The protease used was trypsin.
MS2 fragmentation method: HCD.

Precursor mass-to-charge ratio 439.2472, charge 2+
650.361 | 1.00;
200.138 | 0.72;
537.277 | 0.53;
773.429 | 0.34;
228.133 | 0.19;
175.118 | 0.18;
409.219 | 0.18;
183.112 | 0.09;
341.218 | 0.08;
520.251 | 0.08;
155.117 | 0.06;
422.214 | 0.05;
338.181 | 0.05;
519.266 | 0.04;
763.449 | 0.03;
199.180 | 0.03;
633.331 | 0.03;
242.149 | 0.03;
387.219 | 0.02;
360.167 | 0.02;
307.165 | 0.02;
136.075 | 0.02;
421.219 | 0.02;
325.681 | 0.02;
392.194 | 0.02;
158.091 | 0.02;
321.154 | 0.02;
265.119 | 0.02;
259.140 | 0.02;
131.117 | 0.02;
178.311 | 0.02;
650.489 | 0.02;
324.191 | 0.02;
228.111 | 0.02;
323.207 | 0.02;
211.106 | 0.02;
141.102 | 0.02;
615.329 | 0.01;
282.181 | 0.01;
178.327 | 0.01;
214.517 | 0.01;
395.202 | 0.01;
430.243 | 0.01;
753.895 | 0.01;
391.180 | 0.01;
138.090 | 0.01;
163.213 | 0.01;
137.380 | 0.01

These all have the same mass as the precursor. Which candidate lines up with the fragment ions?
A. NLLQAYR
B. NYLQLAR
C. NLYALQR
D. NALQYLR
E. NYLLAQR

Selected: A, NLLQAYR.

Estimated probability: 0.99
Ion assignments:
  175.118 y1
  338.181 y2
  409.219 y3
  537.277 y4
  650.361 y5
  325.681 y5^2
  763.449 y6
  228.133 b2
  341.218 b3
  158.091 y1-NH3
  321.154 y2-NH3
  392.194 y3-NH3
  519.266 y4-H2O
  520.251 y4-NH3
  633.331 y5-NH3
  211.106 b2-NH3
  323.207 b3-H2O
  324.191 b3-NH3
  200.138 a2
  430.243 p-H2O^2
  242.149 internal-LQ
  136.075 Imm-Y